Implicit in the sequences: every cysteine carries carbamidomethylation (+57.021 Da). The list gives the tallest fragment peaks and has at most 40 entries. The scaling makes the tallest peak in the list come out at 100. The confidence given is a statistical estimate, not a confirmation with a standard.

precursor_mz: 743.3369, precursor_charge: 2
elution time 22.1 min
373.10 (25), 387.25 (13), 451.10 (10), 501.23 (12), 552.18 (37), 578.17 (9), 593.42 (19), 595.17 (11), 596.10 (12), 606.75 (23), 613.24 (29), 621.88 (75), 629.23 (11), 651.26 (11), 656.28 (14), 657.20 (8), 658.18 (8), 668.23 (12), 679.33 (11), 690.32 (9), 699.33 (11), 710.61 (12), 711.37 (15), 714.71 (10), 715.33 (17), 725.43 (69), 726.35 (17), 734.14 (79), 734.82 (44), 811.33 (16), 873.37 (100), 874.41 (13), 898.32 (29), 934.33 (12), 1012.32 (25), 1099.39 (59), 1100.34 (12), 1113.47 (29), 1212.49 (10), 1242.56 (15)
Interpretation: SSVISNSCVTM(ox)ER (almost certain)
Elemental formula: C57H100N18O24S2
Calculated mass: 1484.6599 Da
Mass error: -0.5 ppm
Intensity explained: 38%
Bond coverage: 9 of 12
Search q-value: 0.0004
Specificity: one end was not made by the enzyme
Explained peaks: 734.14 [parent-H2O++], 1099.39 [y9], 552.18 [y4], 898.32 [y7], 1012.32 [y8], 606.75 [y10++], 811.33 [y6], 656.28 [y11++], 387.25 [b4], 934.33 [b9], 1100.34 [y9 isotope], 651.26 [y5], 1212.49 [y10], 451.10 [y3], 658.18 [b7-NH3]

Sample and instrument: Experimental condition: run type: standard; material: synthetic tryptic peptide pool. Acquisition: CID on Orbitrap Fusion ETD. Fragment tolerance: 0.5 m/z. Origin: chemical peptide synthesis.